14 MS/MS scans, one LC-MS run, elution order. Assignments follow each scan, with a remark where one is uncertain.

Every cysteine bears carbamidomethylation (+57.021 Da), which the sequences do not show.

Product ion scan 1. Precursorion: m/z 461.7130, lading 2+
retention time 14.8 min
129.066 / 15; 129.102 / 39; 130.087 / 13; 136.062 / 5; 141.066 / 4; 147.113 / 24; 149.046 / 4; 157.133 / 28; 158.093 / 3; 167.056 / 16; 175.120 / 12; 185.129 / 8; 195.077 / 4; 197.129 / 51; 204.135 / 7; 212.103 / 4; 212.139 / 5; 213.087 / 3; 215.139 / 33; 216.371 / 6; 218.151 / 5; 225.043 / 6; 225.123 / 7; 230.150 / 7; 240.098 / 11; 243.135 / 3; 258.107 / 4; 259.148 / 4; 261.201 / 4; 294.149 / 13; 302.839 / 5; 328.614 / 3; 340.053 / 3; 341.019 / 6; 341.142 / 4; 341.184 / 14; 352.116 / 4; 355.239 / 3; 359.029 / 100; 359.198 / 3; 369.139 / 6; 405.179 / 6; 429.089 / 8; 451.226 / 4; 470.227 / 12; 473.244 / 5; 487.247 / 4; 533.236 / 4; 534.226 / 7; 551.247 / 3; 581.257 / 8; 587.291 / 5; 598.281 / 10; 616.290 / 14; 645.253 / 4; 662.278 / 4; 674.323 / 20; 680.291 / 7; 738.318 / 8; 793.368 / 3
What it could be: {"ELEQEM(ox)K": "very strong"}
Mods: oxidation on M6 | Observed mass: 921.411 Da
Fragment assignments:
y1-H2O 129.102
y1-NH3 130.087
y1 147.113
a2 215.139
b2-H2O 225.123
y2-CH4SO 230.150
b2 243.135
y2 294.149
y3-H2O 405.179
y4-H2O 533.236
y4-NH3 534.226
y4 551.247
y5-CH4SO 616.290
y5-H2O 662.278
y5 680.291
y6 793.368

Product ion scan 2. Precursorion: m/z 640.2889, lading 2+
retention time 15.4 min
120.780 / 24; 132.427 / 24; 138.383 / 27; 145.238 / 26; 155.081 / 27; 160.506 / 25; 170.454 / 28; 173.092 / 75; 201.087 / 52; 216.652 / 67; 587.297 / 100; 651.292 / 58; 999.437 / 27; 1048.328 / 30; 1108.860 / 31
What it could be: {"AESGGNISNQM(ox)R": "weak"}
Observed mass: 1278.563 Da
Fragment assignments:
a2 173.092
b2 201.087
y5 651.292

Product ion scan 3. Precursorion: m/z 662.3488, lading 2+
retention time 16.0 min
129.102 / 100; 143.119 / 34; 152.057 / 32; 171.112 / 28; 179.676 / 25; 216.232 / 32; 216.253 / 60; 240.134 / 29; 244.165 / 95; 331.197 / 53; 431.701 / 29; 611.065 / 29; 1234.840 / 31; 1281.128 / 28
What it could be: {"VAEKEEHAVSPK": "strong"}
Mods: none | Observed mass: 1322.683 Da
Fragment assignments:
y1-H2O 129.102
a2 143.119
b2 171.112
y2 244.165
y3 331.197

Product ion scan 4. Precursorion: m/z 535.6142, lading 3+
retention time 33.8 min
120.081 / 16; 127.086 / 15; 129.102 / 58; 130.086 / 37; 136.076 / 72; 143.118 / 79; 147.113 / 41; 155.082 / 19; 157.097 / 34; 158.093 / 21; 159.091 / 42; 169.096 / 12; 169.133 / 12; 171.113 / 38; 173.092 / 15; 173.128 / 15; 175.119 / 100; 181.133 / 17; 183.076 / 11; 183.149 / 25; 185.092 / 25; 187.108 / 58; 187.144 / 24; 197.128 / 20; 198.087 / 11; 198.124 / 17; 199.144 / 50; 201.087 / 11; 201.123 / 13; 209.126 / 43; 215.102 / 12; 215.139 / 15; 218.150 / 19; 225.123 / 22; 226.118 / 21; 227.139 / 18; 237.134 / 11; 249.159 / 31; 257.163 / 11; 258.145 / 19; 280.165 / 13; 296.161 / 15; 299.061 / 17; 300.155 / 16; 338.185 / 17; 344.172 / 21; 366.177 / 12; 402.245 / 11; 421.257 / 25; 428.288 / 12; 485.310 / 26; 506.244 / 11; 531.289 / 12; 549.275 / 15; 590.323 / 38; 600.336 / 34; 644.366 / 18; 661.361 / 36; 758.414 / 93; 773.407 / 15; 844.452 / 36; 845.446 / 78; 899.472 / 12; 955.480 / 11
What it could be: {"SPLSLHVEHVETEK": "weak"}
Observed mass: 1603.821 Da
Fragment assignments:
y1-H2O 129.102
y1-NH3 130.086
y1 147.113
a2 157.097
b2 185.092
y2-H2O 258.145
b3-H2O 280.165
y4 506.244
b8-H2O 845.446

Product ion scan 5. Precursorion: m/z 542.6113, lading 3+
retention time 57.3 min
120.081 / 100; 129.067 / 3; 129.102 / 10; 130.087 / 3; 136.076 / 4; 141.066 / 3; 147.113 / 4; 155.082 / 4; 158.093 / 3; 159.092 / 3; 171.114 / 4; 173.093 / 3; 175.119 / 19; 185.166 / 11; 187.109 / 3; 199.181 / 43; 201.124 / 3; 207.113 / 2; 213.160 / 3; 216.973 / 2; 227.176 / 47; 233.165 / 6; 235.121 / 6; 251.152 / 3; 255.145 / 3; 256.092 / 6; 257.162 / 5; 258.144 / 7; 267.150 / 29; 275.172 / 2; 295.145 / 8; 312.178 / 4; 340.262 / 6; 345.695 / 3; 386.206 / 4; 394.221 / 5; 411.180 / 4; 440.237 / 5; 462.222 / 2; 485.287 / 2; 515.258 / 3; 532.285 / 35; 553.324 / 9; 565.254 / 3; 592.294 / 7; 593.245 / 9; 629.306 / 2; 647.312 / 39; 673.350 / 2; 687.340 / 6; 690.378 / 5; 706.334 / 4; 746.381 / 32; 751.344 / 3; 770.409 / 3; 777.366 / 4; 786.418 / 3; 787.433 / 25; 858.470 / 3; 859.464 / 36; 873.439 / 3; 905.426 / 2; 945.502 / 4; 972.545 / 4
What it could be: {"FFLGTDSAPHLQHR": "very strong"}
Mods: none | Observed mass: 1624.812 Da
Fragment assignments:
imm F 120.081
y1-NH3 158.093
y1 175.119
a2 267.150
b2 295.145
y2 312.178
y5^2 345.695
y6^2 394.221
y3 440.237
y4 553.324
y5-NH3 673.350
y5 690.378
y6-NH3 770.409
y6 787.433
y7 858.470
y8 945.502
Probable co-eluting peptide: ILLVDGGGSVR [z=2] - b2 227.176, b3 340.262, y6 532.285, y7 647.312, y8 746.381, y9 859.464, y10 972.545

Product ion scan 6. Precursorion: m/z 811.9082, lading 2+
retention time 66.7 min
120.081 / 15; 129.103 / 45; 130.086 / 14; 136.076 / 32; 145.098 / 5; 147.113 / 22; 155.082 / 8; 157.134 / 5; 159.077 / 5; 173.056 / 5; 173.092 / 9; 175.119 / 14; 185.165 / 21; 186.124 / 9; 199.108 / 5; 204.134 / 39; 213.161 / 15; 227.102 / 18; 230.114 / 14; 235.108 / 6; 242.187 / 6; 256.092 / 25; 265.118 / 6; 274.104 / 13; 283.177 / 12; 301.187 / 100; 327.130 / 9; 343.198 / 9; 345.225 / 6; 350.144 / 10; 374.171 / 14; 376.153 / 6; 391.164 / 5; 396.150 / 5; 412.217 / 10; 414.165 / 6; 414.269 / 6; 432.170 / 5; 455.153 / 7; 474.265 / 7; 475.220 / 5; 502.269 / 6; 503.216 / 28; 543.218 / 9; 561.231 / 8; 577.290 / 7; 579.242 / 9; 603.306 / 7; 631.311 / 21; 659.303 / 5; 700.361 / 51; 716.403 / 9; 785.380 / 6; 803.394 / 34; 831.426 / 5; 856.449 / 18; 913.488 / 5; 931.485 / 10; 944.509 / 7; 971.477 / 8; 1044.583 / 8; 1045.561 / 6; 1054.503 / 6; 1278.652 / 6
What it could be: {"GDTASFIKPEFEPGK": "very strong"}
Mods: none | Observed mass: 1621.802 Da
Fragment assignments:
imm F 120.081
y1-H2O 129.103
y1-NH3 130.086
int. TA-CO 145.098
y1 147.113
int. PG 155.082
int. AS 159.077
b2 173.056
int. TA 173.092
y2-H2O 186.124
int. PE-CO 199.108
y2 204.134
int. PE 227.102
int. SF 235.108
int. IK 242.187
b3-H2O 256.092
b3 274.104
y3-H2O 283.177
y3 301.187
b4-H2O 327.130
int. PEF 374.171
y4-H2O 412.217
b5-H2O 414.165
b5 432.170
int. KPEF 502.269
int. PEFE 503.216
b6-H2O 561.231
b6 579.242
y7-H2O 785.380
y7 803.394
y8-H2O 913.488
y8 931.485
y9 1044.583
Probable co-eluting peptide: VLYEM(ox)DGVPEEVAR [z=2] - y1 175.119, b2 213.161, y3 345.225, y4 474.265, y5 603.306, y6 700.361, y8 856.449, y9 971.477

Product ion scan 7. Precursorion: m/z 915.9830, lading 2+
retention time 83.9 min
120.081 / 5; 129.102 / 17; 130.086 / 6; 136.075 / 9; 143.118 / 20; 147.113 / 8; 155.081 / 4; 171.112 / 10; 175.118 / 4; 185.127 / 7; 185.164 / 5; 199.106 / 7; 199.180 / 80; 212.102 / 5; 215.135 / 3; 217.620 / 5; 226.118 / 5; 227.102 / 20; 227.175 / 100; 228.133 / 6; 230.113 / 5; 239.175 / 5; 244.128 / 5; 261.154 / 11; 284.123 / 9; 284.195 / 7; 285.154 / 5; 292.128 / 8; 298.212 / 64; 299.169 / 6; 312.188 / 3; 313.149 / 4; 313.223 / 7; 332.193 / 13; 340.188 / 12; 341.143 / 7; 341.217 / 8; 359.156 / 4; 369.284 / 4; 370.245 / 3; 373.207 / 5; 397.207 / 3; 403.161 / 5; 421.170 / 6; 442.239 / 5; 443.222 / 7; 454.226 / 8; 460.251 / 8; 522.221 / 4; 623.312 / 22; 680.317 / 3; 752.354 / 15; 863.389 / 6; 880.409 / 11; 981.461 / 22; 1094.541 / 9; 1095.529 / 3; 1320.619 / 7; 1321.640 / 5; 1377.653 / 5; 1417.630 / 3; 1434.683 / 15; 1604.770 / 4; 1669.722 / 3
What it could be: {"IIAVGGPELTQEYQANK": "very strong"}
Mods: none | Observed mass: 1829.951 Da
Fragment assignments:
y1-H2O 129.102
y1-NH3 130.086
imm Y 136.075
int. AV-CO 143.118
y1 147.113
int. GP 155.081
int. AV 171.112
int. IA 185.127
int. PE-CO 199.106
a2 199.180
int. GGP 212.102
int. PE 227.102
b2 227.175
int. AVG 228.133
int. TQ 230.113
y2-NH3 244.128
y2 261.154
int. GPE 284.123
int. IAV 284.195
int. AVGG 285.154
int. YQ 292.128
b3 298.212
y3 332.193
int. PEL 340.188
int. GGPE 341.143
int. IAVG 341.217
int. TQE 359.156
int. GPEL 397.207
int. QEY-H2O 403.161
int. QEY 421.170
y4-H2O 442.239
y4-NH3 443.222
y4 460.251
int. TQEY 522.221
y5 623.312
y12-H2O^2 680.317
y6 752.354
y7-NH3 863.389
y7 880.409
y8 981.461
y9 1094.541
y11 1320.619
y12 1377.653
y13 1434.683
y15 1604.770

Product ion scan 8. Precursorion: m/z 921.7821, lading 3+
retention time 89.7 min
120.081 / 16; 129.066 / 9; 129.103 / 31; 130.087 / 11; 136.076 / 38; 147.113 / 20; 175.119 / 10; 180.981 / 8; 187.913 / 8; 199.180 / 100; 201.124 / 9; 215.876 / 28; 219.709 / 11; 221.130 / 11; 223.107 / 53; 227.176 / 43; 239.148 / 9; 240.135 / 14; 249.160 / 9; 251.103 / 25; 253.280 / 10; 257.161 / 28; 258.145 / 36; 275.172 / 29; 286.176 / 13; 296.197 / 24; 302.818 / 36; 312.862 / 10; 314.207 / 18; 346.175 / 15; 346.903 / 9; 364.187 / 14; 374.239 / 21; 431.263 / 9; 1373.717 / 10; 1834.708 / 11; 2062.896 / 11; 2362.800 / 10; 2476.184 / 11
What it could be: {"LISYIDADNQEEIERENEEVVQK": "weak"}
Observed mass: 2762.324 Da
Fragment assignments:
y1-H2O 129.103
y1-NH3 130.087
imm Y 136.076
y1 147.113
a2 199.180
int. IS 201.124
int. SY-CO 223.107
b2 227.176
int. SY 251.103
y2-H2O 257.161
y2-NH3 258.145
y2 275.172
b3-H2O 296.197
b3 314.207
int. ISY-H2O 346.175
int. ISY 364.187
y3 374.239

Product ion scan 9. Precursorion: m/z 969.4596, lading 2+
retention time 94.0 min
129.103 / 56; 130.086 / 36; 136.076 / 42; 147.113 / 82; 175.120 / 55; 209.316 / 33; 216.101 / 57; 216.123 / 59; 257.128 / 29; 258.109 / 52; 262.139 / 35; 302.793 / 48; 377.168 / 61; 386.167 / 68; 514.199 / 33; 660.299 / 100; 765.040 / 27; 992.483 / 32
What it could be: {"GAQEVLWHAGQTPWDDK": "strong"}
Mods: none | Observed mass: 1936.905 Da
Fragment assignments:
y1-H2O 129.103
y1-NH3 130.086
y1 147.113
b3 257.128
int. QE 258.109
y2 262.139
y3 377.168
b4 386.167
y5 660.299
b9 992.483

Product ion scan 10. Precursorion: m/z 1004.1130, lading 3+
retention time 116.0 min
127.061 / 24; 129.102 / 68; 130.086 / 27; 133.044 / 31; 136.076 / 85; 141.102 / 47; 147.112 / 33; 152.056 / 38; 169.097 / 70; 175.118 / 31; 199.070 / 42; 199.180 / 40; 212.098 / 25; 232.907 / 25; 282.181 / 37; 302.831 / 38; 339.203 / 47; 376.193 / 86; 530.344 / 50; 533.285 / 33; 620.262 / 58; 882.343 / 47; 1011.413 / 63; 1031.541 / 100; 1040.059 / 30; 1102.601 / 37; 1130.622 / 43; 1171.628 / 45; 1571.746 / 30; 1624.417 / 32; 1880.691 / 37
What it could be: {"RIIFPSTSEVYGMCDDKEFDEDNSR": "strong"}
Mods: only the fixed ones | Observed mass: 3009.317 Da
Fragment assignments:
imm C(cam) 133.044
imm Y 136.076
y1 175.118
y3 376.193
b4 530.344
y5 620.262
y7 882.343
y8 1011.413
b9 1031.541
b10 1130.622
y15 1880.691

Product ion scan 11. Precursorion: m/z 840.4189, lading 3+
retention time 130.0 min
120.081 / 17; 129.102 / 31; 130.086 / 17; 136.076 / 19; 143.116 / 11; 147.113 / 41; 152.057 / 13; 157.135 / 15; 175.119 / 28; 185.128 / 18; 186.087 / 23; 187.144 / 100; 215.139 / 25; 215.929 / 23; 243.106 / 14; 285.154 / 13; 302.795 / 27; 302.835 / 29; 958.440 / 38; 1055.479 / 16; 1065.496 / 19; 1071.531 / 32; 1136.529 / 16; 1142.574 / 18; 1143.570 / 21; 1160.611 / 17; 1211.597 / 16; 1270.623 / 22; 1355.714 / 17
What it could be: {"TLEEAREEIAQLAADNNNQYVK": "strong"}
Mods: none | Observed mass: 2518.235 Da
Fragment assignments:
y1-H2O 129.102
y1-NH3 130.086
imm Y 136.076
y1 147.113
int. IA-CO 157.135
int. IA 185.128
a2 187.144
b2 215.139
int. NQ 243.106
b8 958.440
y9 1065.496
b9 1071.531
y10 1136.529
b10 1142.574
b10 13C 1143.570
b11 1270.623

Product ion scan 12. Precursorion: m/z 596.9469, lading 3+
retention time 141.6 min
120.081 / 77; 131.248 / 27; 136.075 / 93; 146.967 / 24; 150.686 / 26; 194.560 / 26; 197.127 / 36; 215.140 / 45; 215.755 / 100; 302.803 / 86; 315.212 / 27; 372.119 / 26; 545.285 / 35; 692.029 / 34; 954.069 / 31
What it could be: {"EIAYFFTENEICPR": "weak"}
Observed mass: 1787.819 Da
Fragment assignments:
imm F 120.081
imm Y 136.075
a2 215.140
y4 545.285

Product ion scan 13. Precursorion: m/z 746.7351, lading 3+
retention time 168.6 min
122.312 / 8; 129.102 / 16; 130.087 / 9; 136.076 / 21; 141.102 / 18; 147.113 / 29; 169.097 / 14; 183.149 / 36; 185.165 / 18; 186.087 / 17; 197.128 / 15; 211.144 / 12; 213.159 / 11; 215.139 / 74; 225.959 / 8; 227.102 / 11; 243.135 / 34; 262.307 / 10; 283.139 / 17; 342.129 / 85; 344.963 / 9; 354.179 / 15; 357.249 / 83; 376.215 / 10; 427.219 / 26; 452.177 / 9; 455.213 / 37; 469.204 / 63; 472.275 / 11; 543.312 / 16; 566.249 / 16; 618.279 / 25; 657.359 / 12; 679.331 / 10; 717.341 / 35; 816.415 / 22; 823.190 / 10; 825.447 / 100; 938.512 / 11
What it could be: {"ELPEDIYVVIEIPANADPIK": "strong"}
Mods: none | Observed mass: 2237.183 Da
Fragment assignments:
y1-H2O 129.102
y1-NH3 130.087
imm Y 136.076
int. PA-CO 141.102
y1 147.113
int. PA 169.097
int. LP-CO 183.149
int. VI-CO 185.165
int. AN 186.087
int. LP 211.144
int. VI 213.159
a2 215.139
int. PE 227.102
b2 243.135
int. PAN 283.139
int. PED 342.129
int. PANA 354.179
y3 357.249
int. LPED 455.213
int. PANAD 469.204
y4 472.275
y5 543.312
b5-H2O 566.249
int. PEDIY 618.279
y6 657.359
b6-H2O 679.331
int. PEDIYV 717.341
y8 825.447

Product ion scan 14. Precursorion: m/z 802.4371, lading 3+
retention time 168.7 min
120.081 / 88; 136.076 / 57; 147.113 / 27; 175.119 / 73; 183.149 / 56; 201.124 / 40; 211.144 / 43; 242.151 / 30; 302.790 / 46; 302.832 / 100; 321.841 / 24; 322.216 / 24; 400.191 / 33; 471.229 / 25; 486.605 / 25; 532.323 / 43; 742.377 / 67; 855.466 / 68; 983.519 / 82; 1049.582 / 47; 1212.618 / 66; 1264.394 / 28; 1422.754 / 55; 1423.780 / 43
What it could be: {"RQDAISALQPLYFELQPFLR": "strong"}
Mods: none | Observed mass: 2404.289 Da
Fragment assignments:
imm F 120.081
imm Y 136.076
y1 175.119
int. PL-CO 183.149
int. IS 201.124
int. PL 211.144
b3 400.191
b4 471.229
y4 532.323
b7 742.377
b8 855.466
b9 983.519
y8 1049.582
y9 1212.618
y11 1422.754

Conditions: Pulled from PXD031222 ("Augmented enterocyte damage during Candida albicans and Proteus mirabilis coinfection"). Species in the dataset: Candida albicans and Proteus mirabilis HI4320. The digesting enzyme was trypsin. Instrument | Q Exactive HF.